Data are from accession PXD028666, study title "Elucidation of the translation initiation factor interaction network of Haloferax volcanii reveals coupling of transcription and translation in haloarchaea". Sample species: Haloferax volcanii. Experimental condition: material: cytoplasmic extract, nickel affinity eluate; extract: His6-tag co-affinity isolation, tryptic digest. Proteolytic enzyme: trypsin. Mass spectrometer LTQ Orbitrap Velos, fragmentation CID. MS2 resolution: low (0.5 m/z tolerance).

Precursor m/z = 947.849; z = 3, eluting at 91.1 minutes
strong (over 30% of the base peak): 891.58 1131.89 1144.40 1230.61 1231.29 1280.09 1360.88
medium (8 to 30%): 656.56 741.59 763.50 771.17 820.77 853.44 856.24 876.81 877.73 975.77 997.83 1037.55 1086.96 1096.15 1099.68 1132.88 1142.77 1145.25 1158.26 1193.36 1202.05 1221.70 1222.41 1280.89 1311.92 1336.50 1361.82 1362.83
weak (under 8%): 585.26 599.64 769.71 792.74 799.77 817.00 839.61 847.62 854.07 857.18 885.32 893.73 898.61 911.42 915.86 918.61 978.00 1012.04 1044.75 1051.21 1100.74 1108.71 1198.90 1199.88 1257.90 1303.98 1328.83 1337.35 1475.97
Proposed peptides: {"AVLVGDDVTVLKRN(deam)GGDGVVLGTGSVSGAK": "likely"}
Marked peaks: 741.59 (b14++ or a8+) | 763.50 (y9+) | 769.71 (b8+) | 820.77 (y26+++) | 856.24 (b17++) | 876.81 (y10+) | 877.73 (y10+ iso1) | 891.58 (y28+++) | 975.77 (y11+) | 1037.55 (y22++) | 1086.96 (y23++) | 1131.89 (y13+) | 1132.88 (y13+ iso1) | 1144.40 (y24++) | 1202.05 (y25++) | 1230.61 (y26++) | 1280.09 (y27++) | 1336.50 (y28++) | 1360.88 (y16+) | 1361.82 (y16+ iso1) | 1475.97 (y17+)